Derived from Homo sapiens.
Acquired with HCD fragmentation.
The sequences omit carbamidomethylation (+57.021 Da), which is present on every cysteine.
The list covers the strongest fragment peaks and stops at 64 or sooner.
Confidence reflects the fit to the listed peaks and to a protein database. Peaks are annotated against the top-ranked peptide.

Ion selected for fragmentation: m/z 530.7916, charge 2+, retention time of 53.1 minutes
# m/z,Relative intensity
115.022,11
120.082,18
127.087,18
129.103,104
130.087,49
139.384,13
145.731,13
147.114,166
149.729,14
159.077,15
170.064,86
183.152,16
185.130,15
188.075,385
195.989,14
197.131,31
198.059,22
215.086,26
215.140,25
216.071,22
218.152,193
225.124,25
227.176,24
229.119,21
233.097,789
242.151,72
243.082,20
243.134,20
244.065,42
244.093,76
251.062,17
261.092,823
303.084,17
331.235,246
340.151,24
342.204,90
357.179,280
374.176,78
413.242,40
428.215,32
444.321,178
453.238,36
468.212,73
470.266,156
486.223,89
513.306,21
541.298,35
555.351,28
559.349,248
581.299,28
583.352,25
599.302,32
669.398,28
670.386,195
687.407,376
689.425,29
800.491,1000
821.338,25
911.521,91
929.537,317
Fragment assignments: y1 (147.114), y2 (218.152), y3 (331.235), y4 (444.321), y5 (559.349), y6 (687.407), y7 (800.491), y8 (929.537), b2 (261.092), b3 (374.176), y1-H2O (129.103), y1-NH3 (130.087), y6-H2O (669.398), y6-NH3 (670.386), y8-H2O (911.521), b2-H2O (243.082), a2 (233.097), int. LA (185.130), int. EL-CO (215.140), int. EL-H2O (225.124), int. IL (227.176), int. DI (229.119), int. LQ (242.151), int. EL (243.134), int. QD (244.093), int. DIL (342.204), int. LQD (357.179), int. DILA (413.242), int. LQDI (470.266), int. ELQD (486.223)
Likeliest peptide: MELQDILAK
Estimated confidence: very high, 99%
Modifications: none
Elemental formula: C46H81N11O15S
Calculated monoisotopic mass: 1059.5634 Da
Mass error: +4.9 ppm
Share of listed intensity explained: 83%
Backbone bonds with an ion: 8 of 8
Source protein: Protein kinase C-binding protein NELL2 (NELL2, Q99435)
Protein positions: 242-250
Measured neutral mass: 1059.569 Da